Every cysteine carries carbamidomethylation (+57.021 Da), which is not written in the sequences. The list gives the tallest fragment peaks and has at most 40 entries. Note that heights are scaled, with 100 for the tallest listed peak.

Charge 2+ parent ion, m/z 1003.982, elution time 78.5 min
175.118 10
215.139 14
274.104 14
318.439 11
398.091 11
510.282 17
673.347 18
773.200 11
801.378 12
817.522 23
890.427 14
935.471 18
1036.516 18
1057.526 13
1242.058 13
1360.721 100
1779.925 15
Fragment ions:
175.118: y(1)
510.282: y(4)
673.347: y(5)
935.471: y(7)
1036.516: y(8)
1360.721: y(11)
274.104: b(3)
215.139: internal LT
Interpretation: ASDIMEPNLTYVYPHTR (0.90)
Mods: none; Elemental formula: C89H135N23O28S; Calculated mass: 2005.9568 Da; Share of listed intensity explained: 63%; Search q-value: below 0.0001; Protein's organism: Homo sapiens; Measured neutral mass: 2005.949 Da; Order taken from the database: A1-D3, I4-E6, P7-L9, Y11-V12, P14-T16

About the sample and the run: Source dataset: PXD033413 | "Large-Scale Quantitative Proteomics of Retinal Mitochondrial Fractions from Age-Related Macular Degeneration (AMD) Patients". The biological material was derived from Homo sapiens. Recorded for this sample: material: retinal pigment epithelium, organelle-enriched fraction; clinical group: early AMD (Minnesota Grading System stage 2). Digest: trypsin. MS instrument: Orbitrap Fusion Lumos.